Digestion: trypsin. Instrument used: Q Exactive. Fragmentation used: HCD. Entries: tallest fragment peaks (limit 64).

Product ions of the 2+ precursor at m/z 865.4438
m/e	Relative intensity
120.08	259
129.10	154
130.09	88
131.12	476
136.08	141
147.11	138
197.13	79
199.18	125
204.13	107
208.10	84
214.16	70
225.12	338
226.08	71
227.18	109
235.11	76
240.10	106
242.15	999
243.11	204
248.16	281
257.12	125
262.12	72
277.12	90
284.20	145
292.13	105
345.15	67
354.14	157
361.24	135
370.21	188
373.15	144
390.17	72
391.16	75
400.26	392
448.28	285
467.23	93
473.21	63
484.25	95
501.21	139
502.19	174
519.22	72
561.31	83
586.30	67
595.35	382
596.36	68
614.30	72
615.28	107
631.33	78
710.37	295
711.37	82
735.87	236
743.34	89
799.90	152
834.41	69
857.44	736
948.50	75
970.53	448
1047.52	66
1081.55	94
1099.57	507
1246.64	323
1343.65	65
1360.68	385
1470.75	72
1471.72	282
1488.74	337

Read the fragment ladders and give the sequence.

Neutral mass 1728.873 Da (precursor m/z 865.4438, 2+).

y ions in order from the C-terminus, measured from water plus a proton (19.018):
y1 147.11: +128.09 = K
y2 248.16: +101.05 = T
y3 361.24: +113.08 = L/I
y4 448.28: +87.04 = S
y5 595.35: +147.07 = F
y6 710.37: +115.02 = D
y7 857.44: +147.07 = F
y8 970.53: +113.09 = L/I
y9 1099.57: +129.04 = E
y10 1246.64: +147.07 = F
y11 1360.68: +114.04 = N
y12 1488.74: +128.06 = Q
End of the y ladder to MH+: 241.14 = possibly L/I + Q (order not shown)

b ladder, starting at 1.007 for a proton, read from the N-terminus:
b2 242.15: +241.14 = possibly L/I + Q (order not shown)
b3 370.21: +128.06 = Q
b4 484.25: +114.04 = N
b5 631.33: +147.08 = F

Together the steps give [gap 241.14]QNFELFDFSLTK, with each open stretch written as its mass. L stands for leucine or isoleucine, which have the same mass.

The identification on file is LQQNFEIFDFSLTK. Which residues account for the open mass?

LQ accounts for the 241.14 gap (calc. 241.143).
Peptide mass: 1728.872 Da (calculated).

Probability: 0.99
Fragment ions: 147.11 [y1] | 248.16 [y2] | 361.24 [y3] | 448.28 [y4] | 595.35 [y5] | 710.37 [y6] | 857.44 [y7] | 970.53 [y8] | 1099.57 [y9] | 1246.64 [y10] | 1360.68 [y11] | 1488.74 [y12] | 242.15 [b2] | 370.21 [b3] | 484.25 [b4] | 631.33 [b5] | 129.10 [y1-H2O] | 130.09 [y1-NH3] | 1081.55 [y9-H2O] | 1343.65 [y11-NH3] | 1471.72 [y12-NH3] | 735.87 [y12-H2O(2+)] | 799.90 [y13-H2O(2+)] | 225.12 [b2-NH3] | 467.23 [b4-NH3] | 614.30 [b5-NH3] | 743.34 [b6-NH3] | 214.16 [a2] | 235.11 [FS internal] | 243.11 [QN internal] | 257.12 [QQ internal] | 262.12 [NF internal] | 277.12 [FE internal] | 373.15 [NFE-H2O internal] | 391.16 [NFE internal] | 120.08 [imm(F)]